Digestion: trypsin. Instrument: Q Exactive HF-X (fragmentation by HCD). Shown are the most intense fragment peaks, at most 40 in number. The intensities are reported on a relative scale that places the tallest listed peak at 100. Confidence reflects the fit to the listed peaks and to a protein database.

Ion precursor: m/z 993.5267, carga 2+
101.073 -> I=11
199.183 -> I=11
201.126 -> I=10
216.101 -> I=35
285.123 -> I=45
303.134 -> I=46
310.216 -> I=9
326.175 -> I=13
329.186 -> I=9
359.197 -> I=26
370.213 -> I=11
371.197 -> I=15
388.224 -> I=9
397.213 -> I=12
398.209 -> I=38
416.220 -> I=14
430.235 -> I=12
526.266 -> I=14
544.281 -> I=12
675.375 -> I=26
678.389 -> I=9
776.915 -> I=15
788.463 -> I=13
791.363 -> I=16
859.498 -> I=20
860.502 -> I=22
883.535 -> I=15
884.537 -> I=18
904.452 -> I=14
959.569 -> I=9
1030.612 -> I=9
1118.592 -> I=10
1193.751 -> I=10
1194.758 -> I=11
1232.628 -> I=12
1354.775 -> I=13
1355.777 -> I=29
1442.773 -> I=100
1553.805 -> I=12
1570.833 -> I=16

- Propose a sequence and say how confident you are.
  * TNSIQPLNTIITEMAPDK, 99%

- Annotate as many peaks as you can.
  101.073 imm(Q), 201.126 internal SI, 216.101 b2, 285.123 b3-H2O, 303.134 b3, 329.186 internal SIQ, 359.197 y3, 388.224 a4, 398.209 b4-H2O, 416.220 b4, 430.235 y4, 526.266 b5-H2O, 544.281 b5, 776.915 y14-H2O++, 791.363 y7, 904.452 y8, 1118.592 y10, 1232.628 y11, 1442.773 y13, 1553.805 y14-NH3, 1570.833 y14

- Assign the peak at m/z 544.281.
  The peak at m/z 544.281 is the ion b5, which here means the first 5 residues (TNSIQ), charge 1+.